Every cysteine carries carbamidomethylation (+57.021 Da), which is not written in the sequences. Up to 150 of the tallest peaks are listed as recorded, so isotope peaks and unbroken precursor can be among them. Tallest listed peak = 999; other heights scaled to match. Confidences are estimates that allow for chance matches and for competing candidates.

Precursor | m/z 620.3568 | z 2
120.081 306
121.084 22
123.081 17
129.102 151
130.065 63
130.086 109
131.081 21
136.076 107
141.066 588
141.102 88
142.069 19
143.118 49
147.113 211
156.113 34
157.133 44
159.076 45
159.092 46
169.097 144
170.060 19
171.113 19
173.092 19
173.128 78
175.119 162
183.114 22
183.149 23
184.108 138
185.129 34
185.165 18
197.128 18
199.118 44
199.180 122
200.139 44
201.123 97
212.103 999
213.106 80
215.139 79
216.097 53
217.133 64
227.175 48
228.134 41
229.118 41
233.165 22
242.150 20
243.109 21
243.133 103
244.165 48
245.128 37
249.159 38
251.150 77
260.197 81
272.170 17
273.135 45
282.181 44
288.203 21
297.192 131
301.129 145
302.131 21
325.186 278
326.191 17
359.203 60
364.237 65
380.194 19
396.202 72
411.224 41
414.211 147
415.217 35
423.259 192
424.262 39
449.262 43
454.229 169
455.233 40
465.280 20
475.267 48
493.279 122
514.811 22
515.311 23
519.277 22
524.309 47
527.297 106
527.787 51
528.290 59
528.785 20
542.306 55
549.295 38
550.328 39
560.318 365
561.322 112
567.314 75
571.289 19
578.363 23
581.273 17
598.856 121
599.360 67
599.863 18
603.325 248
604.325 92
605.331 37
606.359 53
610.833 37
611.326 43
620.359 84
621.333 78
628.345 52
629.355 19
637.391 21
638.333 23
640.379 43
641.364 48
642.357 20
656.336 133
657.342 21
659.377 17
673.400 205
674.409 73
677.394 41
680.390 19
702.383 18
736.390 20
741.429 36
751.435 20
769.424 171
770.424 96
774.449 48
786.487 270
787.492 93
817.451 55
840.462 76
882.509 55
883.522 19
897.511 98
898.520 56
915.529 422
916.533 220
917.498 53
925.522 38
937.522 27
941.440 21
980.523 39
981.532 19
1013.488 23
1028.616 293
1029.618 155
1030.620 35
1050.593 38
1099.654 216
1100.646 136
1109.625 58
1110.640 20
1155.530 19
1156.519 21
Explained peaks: y1 (147.113); y2 (260.197); y3 (423.259); y4 (560.318); y5 (673.400); y6 (786.487); y7 (915.529); y8 (1028.616); y8 2+ (514.811); y9 (1099.654); y9 2+ (550.328); b1 (141.066); b2 (212.103); b3 (325.186); b4 (454.229); b5 (567.314); b6 (680.390); b7 (817.451); b8 (980.523); y1-H2O (129.102); y1-NH3 (130.086); y4-H2O (542.306); y7-H2O (897.511); y7-H2O 2+ (449.262); a2 (184.108); a3 (297.192); precursor 2+ (620.359); int AL-CO (157.133); int AL (185.129); int LL-CO (199.180); int LE-CO (215.139); int LL (227.175); int LE (243.133); int LH (251.150); int HY-CO (273.135); int HY (301.129); int LLH (364.237); int LHY (414.211); int ELLH (493.279); int LLHY (527.297); imm. Y (136.076); b1 isotope (142.069); b2 isotope (213.106); int HY isotope (302.131); b3 isotope (326.191); int LHY isotope (415.217); y3 isotope (424.262); b4 isotope (455.233); y8 2+ isotope (515.311); y4 isotope (561.322); y5 isotope (674.409); y6 isotope (787.492); y7-H2O isotope (898.520); y7 isotope (916.533); b8 isotope (981.532); y8 isotope (1029.618); y8 2nd isotope (1030.620)
Best candidate: (+43.01)-PALELLHYLK
Estimated confidence: 0.99
Mods: carbamylation on the N-terminus
Elemental formula: C59H94N14O15
Theoretical neutral mass: 1238.7023 Da
Precursor mass error: -2.6 ppm
Matched intensity: 62%
Taxon: Homo sapiens
Measured neutral mass: 1238.699 Da

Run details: The sample was sourced from Homo sapiens. The sample: run type: fraction series; strain: HEK293; material: cells; dose: 250 µg peptide; fraction: 04. Enzyme: trypsin. Method used for fragmentation: HCD.